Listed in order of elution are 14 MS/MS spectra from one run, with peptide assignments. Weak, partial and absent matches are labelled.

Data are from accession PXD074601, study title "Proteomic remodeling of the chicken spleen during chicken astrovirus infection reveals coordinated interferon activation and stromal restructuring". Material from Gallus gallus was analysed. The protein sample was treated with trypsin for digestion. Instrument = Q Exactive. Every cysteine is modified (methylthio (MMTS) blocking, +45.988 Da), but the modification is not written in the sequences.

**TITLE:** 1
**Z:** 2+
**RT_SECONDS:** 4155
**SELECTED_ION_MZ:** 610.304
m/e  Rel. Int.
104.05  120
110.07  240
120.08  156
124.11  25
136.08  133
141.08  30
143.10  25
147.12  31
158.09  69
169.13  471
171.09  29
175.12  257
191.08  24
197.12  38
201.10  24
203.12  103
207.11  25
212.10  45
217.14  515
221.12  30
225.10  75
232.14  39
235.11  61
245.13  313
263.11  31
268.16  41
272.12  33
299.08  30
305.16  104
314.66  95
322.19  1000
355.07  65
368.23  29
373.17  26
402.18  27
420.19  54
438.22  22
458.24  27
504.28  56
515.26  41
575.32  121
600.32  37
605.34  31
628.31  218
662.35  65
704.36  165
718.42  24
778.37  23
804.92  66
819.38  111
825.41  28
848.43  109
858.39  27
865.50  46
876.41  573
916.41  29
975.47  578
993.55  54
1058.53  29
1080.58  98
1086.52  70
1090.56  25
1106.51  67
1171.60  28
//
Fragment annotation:
104.05  imm(M)
158.09  y_1-NH3
175.12  y_1
217.14  a_2
245.13  b_2
272.12  internal-VGD
504.28  y_4
575.32  y_5
704.36  y_6
819.38  y_7
858.39  y_8-H2O
876.41  y_8
975.47  y_9
1106.51  y_10
Best candidate: LMVGDEASELR, near certain, 99%
Mods: none
Calculated mass: 1218.5914 Da
Observed mass: 1218.593 Da

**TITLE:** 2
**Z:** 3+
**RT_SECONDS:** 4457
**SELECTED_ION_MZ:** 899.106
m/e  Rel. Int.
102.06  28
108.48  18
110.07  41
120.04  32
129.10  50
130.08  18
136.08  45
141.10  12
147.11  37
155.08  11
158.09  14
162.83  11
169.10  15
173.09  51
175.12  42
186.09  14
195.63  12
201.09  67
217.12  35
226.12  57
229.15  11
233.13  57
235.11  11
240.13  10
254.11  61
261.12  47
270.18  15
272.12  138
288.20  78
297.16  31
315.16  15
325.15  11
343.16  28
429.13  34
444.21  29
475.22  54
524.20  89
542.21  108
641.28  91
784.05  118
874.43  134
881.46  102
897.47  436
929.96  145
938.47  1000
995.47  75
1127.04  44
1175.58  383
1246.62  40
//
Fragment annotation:
129.10  y_1-H2O
136.08  imm(Y)
141.10  internal-AP-CO
147.11  y_1
169.10  internal-AP
173.09  a_2
201.09  b_2
233.13  internal-PY-CO
240.13  internal-AAP
254.11  b_3-H2O
261.12  internal-PY
272.12  b_3
315.16  a_4
325.15  b_4-H2O
343.16  b_4
475.22  internal-PYVD
881.46  y_7
929.96  y_16-NH3 2+
938.47  y_16 2+
1127.04  y_19 2+
1175.58  y_20 2+
1246.62  y_22 2+
Best candidate: EAAAPYVDPPVREETADGRPYNFK isolated at M+3, very likely, 90%
Mods: none
Calculated mass: 2691.2929 Da
Observed mass: 2694.296 Da (M+3 peak)

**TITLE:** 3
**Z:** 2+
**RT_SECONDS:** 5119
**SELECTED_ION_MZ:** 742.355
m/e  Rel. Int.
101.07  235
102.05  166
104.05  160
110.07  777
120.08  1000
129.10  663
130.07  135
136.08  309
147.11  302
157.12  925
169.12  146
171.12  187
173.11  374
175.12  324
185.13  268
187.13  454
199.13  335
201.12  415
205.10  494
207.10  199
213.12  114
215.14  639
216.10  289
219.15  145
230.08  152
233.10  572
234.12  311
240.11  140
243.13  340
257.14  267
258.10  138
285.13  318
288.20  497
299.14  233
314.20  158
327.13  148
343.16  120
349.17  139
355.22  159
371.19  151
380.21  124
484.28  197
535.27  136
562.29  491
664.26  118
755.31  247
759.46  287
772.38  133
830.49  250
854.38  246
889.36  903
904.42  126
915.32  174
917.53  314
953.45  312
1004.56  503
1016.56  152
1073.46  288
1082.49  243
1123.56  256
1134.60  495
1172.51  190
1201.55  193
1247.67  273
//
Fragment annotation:
349.17  y_3
535.27  y_5
755.31  y_7
854.38  y_8
953.45  y_9
1082.49  y_10
Best candidate: AINTEVVACSVDSK isolated at M+2, likely, 80%
Observed mass: 1482.695 Da (M+2 peak)

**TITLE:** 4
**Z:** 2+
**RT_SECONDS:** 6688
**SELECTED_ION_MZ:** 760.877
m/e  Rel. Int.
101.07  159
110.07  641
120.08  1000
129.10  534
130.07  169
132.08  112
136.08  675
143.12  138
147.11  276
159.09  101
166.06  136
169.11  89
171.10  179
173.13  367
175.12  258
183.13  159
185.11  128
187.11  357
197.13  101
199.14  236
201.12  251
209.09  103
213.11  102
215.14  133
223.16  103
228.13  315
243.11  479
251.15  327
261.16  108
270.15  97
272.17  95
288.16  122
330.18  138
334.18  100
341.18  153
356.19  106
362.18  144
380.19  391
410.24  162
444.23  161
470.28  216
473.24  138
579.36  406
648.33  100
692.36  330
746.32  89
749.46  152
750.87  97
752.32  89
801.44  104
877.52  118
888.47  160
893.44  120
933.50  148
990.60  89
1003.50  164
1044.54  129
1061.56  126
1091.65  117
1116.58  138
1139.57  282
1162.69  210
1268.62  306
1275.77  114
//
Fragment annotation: -
Best candidate: no reliable match
Observed mass: 1519.739 Da

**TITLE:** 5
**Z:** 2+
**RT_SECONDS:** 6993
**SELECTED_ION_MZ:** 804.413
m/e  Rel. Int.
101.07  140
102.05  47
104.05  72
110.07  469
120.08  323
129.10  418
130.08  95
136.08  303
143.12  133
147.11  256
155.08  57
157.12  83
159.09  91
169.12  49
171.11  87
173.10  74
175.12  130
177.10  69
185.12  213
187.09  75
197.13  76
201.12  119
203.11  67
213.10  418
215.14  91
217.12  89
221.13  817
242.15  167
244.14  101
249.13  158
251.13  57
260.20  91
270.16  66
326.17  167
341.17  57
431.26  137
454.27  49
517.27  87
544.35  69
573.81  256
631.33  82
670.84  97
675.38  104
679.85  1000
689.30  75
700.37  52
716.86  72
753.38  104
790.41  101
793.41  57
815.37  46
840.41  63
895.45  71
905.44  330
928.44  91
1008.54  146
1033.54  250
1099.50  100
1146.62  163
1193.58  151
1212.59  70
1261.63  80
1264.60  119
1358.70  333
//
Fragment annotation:
104.05  imm(M)
120.08  imm(F)
143.12  internal-LG-CO
147.11  y_1
171.11  internal-LG
221.13  a_2
249.13  b_2
260.20  y_2
326.17  internal-PDL
431.26  y_4
454.27  internal-PDLK
517.27  y_9 2+
544.35  y_5
573.81  y_10 2+
631.33  y_11 2+
670.84  y_12-H2O 2+
675.38  y_6
679.85  y_12 2+
753.38  y_13 2+
790.41  y_7
905.44  y_8
1033.54  y_9
1146.62  y_10
1261.63  y_11
1358.70  y_12
Best candidate: TFPDLKDDMLGNLK isolated at M+1, near certain, 99%
Mods: none
Calculated mass: 1605.8072 Da
Observed mass: 1606.811 Da (M+1 peak)

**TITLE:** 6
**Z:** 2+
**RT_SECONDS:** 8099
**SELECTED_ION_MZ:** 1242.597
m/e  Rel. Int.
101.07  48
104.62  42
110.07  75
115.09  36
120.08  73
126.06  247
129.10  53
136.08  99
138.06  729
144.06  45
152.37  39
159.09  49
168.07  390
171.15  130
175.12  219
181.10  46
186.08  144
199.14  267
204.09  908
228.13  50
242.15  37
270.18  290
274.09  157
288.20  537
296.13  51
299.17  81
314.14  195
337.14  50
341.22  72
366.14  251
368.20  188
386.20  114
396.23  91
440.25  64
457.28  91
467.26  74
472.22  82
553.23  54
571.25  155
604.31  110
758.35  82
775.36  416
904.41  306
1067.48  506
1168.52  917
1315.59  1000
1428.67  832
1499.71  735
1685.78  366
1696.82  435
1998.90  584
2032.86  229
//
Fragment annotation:
120.08  imm(F)
136.08  imm(Y)
159.09  imm(W)
171.15  a_2
175.12  y_1
199.14  b_2
270.18  b_3
288.20  y_2
299.17  internal-VAAG
314.14  internal-PTD
341.22  b_4
386.20  y_3-NH3
467.26  b_6-H2O
571.25  internal-PTDWA
604.31  y_5
758.35  y_7-NH3
775.36  y_7
904.41  y_8
1067.48  y_9
1168.52  y_10
1315.59  y_11
1428.67  y_12
1499.71  y_13
1685.78  y_14
1998.90  y_17
Best candidate: VVAAGSPTDWALFTYEGNSNDLR isolated at M+1, near certain, 99%
Mods: none
Calculated mass: 2482.1765 Da
Observed mass: 2483.179 Da (M+1 peak)

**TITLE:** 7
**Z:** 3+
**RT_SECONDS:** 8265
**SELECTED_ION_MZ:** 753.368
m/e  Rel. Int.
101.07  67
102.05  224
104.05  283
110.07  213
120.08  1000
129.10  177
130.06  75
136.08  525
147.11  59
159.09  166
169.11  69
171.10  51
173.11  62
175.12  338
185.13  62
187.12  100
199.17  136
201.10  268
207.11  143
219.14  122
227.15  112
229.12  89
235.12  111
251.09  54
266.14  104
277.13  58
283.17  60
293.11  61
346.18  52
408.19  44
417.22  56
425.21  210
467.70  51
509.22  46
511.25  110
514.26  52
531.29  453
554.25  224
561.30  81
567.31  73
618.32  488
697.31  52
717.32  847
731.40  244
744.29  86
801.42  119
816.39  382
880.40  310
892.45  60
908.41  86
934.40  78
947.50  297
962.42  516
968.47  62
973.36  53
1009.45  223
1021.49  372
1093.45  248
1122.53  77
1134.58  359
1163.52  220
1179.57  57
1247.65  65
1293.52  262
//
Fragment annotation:
102.05  imm(E)
110.07  imm(H)
175.12  y_1
511.25  b_9 2+
514.26  y_5-NH3
531.29  y_5
618.32  y_6
731.40  y_7
880.40  y_8
892.45  b_8
1009.45  y_9
1021.49  b_9
1122.53  y_10
1134.58  b_10
1247.65  b_11
Best candidate: IIGVHQEDELLECLSPATSR isolated at M+2, very likely, 90%
Mods: only the fixed ones
Calculated mass: 2255.0926 Da
Observed mass: 2257.082 Da (M+2 peak)

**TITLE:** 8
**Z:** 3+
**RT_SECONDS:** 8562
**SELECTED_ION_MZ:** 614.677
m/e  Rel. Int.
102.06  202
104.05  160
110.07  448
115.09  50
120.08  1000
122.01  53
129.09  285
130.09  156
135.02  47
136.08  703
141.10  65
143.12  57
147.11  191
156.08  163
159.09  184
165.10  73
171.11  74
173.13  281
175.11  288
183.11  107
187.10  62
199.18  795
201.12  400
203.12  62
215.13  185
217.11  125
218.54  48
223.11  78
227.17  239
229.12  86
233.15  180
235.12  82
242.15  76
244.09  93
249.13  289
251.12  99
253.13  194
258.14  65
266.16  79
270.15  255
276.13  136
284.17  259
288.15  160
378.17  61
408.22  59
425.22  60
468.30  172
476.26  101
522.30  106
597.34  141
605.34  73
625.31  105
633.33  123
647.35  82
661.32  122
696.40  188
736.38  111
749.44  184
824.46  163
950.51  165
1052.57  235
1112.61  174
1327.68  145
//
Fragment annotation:
102.06  imm(E)
110.07  imm(H)
120.08  imm(F)
130.09  y_1-NH3
147.11  y_1
199.18  a_2
227.17  b_2
266.16  y_2-H2O
270.15  internal-LSS-H2O
284.17  y_2
288.15  internal-LSS
468.30  y_4
597.34  y_5
696.40  y_6
824.46  y_7
1052.57  y_9
1327.68  y_11
Best candidate: LLSSLFQDLQVEALHK isolated at M+1, near certain, 99%
Mods: none
Calculated mass: 1840.0094 Da
Observed mass: 1841.009 Da (M+1 peak)

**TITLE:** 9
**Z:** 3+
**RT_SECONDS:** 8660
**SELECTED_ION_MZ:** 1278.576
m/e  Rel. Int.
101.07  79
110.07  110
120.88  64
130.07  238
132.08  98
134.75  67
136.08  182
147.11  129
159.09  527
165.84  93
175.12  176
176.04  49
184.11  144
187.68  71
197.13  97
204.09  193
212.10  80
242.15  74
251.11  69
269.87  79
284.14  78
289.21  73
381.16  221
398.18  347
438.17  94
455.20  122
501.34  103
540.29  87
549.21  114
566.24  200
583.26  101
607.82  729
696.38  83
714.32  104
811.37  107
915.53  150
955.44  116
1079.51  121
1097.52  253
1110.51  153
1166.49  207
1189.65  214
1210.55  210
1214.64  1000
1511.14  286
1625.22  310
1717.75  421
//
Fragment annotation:
101.07  imm(Q)
147.11  y_1
159.09  imm(W)
184.11  a_2
212.10  b_2
242.15  internal-LQ
284.14  internal-PW
381.16  b_3-NH3
398.18  b_3
438.17  b_4-NH3
455.20  b_4
501.34  y_4
566.24  b_5-NH3
583.26  b_5
607.82  y_10 2+
811.37  b_7
915.53  y_7
1210.55  y_21 2+
1214.64  y_10
1625.22  y_28 2+
1717.75  y_30 2+
Best candidate: NPWGQVEWTGAWSDGSSEWDNIDPSDREELQLK isolated at M+2, very likely, 90%
Mods: none
Calculated mass: 3830.7085 Da
Observed mass: 3832.706 Da (M+2 peak)

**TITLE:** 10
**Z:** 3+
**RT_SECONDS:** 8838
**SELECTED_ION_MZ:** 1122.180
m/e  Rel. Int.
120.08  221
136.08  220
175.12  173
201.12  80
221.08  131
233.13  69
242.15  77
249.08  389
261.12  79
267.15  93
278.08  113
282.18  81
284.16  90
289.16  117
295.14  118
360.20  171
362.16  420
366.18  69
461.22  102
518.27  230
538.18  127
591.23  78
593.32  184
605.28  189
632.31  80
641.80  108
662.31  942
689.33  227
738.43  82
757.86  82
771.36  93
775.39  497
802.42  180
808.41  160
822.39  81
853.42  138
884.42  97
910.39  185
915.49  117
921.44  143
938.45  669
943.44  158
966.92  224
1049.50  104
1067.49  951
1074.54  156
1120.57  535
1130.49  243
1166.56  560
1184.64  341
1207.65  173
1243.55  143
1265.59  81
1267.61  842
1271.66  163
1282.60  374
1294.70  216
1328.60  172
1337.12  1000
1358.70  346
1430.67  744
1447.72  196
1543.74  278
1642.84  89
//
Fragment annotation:
136.08  imm(Y)
175.12  y_1
201.12  internal-TV
221.08  a_2
233.13  internal-PY-CO
242.15  internal-QL
261.12  internal-PY
289.16  y_3
360.20  y_4
362.16  b_3
461.22  b_4
538.18  internal-PYCQ
593.32  internal-PRPQN
605.28  y_6
641.80  b_11 2+
662.31  y_7
775.39  y_8
910.39  b_15 2+
938.45  y_9
943.44  b_8
966.92  b_16 2+
1067.49  y_10
1166.56  y_11
1265.59  b_11-NH3
1267.61  y_12
1282.60  b_11
1328.60  y_23-NH3 2+
1337.12  y_23 2+
1430.67  y_13
Best candidate: VCLVNDPRPQNPYCQLYTVEYLGNMAGGR isolated at M+2, near certain, 99%
Mods: only the fixed ones
Calculated mass: 3361.5175 Da
Observed mass: 3363.518 Da (M+2 peak)

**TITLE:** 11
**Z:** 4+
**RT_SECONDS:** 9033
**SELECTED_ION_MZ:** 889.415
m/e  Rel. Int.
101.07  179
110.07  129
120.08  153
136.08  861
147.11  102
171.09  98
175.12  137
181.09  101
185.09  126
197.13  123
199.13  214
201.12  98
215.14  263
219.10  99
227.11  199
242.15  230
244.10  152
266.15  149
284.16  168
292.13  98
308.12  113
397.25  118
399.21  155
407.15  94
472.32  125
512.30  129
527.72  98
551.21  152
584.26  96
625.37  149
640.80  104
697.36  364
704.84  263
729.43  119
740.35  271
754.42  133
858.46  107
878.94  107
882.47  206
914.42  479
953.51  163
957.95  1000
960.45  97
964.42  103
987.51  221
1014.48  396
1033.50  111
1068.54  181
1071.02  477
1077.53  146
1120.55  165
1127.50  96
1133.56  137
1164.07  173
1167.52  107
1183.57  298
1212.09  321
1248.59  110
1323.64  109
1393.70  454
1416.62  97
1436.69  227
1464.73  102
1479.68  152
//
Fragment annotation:
101.07  imm(Q)
110.07  imm(H)
120.08  imm(F)
136.08  imm(Y)
175.12  y_1
308.12  b_3
399.21  y_3
407.15  internal-YQD
512.30  y_4
551.21  b_5
625.37  y_5
697.36  y_12 2+
754.42  y_6
882.47  y_7
953.51  y_8
1068.54  y_9
1183.57  y_10
1323.64  y_22 2+
1393.70  y_12
1436.69  y_24 2+
1464.73  y_13
Best candidate: SGYQDMPEYENFHHLLQAPIDDAQEILHSR isolated at M+1, very likely, 95%
Mods: none
Calculated mass: 3552.6368 Da
Observed mass: 3553.631 Da (M+1 peak)

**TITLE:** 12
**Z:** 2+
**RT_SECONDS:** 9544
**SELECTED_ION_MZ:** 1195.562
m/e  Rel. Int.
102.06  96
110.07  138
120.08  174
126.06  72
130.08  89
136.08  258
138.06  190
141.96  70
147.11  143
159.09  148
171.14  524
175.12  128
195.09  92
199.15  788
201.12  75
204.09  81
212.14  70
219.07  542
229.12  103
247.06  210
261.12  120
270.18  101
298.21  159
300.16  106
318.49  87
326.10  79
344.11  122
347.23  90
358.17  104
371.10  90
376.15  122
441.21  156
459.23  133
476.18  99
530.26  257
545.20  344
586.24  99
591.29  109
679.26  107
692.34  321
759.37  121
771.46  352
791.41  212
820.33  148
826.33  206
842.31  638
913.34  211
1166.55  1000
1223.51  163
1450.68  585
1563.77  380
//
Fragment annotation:
102.06  imm(E)
120.08  imm(F)
130.08  y_1-NH3
136.08  imm(Y)
147.11  y_1
247.06  b_2
326.10  b_3-H2O
344.11  b_3
347.23  y_3
376.15  internal-PYD
530.26  internal-PPYTA
591.29  y_5
679.26  b_6
692.34  y_6
791.41  y_7
826.33  b_7
1166.55  y_10
1450.68  y_13
1563.77  y_14
Best candidate: CPPYTAFLGNLPYDVTEDSIK isolated at M+1, near certain, 99%
Mods: only the fixed ones
Calculated mass: 2388.1018 Da
Observed mass: 2389.109 Da (M+1 peak)

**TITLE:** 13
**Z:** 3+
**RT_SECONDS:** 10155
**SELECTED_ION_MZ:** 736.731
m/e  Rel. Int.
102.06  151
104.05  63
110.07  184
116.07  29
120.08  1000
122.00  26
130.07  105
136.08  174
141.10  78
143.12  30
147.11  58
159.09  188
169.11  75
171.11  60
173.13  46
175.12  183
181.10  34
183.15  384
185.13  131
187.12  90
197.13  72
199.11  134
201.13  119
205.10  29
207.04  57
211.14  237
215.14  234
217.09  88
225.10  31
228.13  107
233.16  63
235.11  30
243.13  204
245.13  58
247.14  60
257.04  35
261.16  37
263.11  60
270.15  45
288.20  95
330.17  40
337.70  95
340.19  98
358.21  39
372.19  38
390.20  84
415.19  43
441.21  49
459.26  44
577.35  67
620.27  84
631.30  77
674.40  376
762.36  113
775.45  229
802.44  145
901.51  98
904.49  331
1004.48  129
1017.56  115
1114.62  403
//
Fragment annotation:
102.06  a_1
120.08  imm(F)
175.12  y_1
181.10  internal-TP-H2O
199.11  internal-TP
211.14  internal-PL
215.14  a_2
228.13  internal-VQ
233.16  internal-LF-CO
243.13  b_2
245.13  internal-FP
247.14  internal-FV
261.16  internal-LF
270.15  internal-TPA
288.20  y_2
330.17  internal-SEI
337.70  y_6 2+
340.19  internal-PLE
358.21  internal-IFP
372.19  b_3-H2O
390.20  b_3
577.35  y_5
674.40  y_6
775.45  y_7
904.49  y_8
1017.56  y_9
1114.62  y_10
Best candidate: ELFVQSEIFPLETPAFAIR isolated at M+1, near certain, 99%
Mods: none
Calculated mass: 2206.1674 Da
Observed mass: 2207.171 Da (M+1 peak)

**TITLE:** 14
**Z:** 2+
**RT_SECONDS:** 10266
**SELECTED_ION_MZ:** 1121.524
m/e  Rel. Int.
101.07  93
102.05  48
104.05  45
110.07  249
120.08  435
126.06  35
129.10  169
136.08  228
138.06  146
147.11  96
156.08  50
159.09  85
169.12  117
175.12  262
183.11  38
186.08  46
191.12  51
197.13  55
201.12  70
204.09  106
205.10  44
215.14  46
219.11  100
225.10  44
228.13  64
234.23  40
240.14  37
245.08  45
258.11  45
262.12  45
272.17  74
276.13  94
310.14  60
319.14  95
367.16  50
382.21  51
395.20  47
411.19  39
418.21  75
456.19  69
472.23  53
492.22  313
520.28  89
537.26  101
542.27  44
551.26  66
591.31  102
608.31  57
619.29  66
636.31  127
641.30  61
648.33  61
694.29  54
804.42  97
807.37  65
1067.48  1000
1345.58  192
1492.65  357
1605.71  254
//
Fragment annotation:
104.05  imm(M)
120.08  imm(F)
136.08  imm(Y)
175.12  y_1
183.11  internal-LS-H2O
191.12  a_2
201.12  internal-LS
219.11  b_2
262.12  internal-FN
276.13  b_3
319.14  internal-GFN
418.21  internal-GFNV
492.22  y_4
619.29  b_6-NH3
636.31  b_6
694.29  y_6
807.37  y_7
1067.48  y_9
1345.58  y_11
1492.65  y_12
1605.71  y_13
Best candidate: AFGFNVIFYDPYLSDGMER isolated at M+1, near certain, 99%
Mods: none
Calculated mass: 2240.0248 Da
Observed mass: 2241.033 Da (M+1 peak)